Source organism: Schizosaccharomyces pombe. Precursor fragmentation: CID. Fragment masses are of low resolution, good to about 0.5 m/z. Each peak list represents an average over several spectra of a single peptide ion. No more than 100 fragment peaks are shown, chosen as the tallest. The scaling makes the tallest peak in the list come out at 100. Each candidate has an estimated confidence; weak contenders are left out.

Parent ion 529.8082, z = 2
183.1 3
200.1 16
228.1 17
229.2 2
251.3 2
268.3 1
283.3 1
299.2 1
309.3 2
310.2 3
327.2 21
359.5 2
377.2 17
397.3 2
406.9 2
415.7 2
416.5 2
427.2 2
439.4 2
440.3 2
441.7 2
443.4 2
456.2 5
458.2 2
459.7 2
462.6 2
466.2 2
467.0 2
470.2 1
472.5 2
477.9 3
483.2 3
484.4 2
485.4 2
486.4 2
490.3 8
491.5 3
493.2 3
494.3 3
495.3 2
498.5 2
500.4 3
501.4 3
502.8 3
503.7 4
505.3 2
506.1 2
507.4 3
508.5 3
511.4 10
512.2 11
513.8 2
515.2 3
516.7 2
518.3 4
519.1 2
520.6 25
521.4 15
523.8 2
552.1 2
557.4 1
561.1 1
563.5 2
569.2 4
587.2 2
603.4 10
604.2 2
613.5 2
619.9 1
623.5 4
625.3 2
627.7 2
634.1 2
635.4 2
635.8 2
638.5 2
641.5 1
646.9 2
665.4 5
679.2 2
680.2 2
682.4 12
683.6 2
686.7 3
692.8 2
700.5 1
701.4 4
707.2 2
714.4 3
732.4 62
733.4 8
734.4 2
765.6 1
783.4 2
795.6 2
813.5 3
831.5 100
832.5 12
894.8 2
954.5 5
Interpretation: NLVELLTEK [firm]
PTMs: none | Matched intensity: 61% | From protein: Transcription initiation factor TFIID subunit taf73 (taf73, O74319) | Protein's organism: Schizosaccharomyces pombe | Order not fixed by the main ion series: N1-L2, T7-K9
Peak identities:
m/z 831.5: y7
m/z 732.4: y6
m/z 520.6: parent-H2O^2
m/z 327.2: b3
m/z 228.1: b2
m/z 377.2: y3
m/z 200.1: a2
m/z 682.4: b6
m/z 832.5: y7 isotope
m/z 603.4: y5
m/z 733.4: y6 isotope
m/z 490.3: y4
m/z 456.2: b4
m/z 665.4: b6-NH3
m/z 714.4: y6-H2O
m/z 813.5: y7-H2O
m/z 310.2: b3-NH3
m/z 683.6: b6 isotope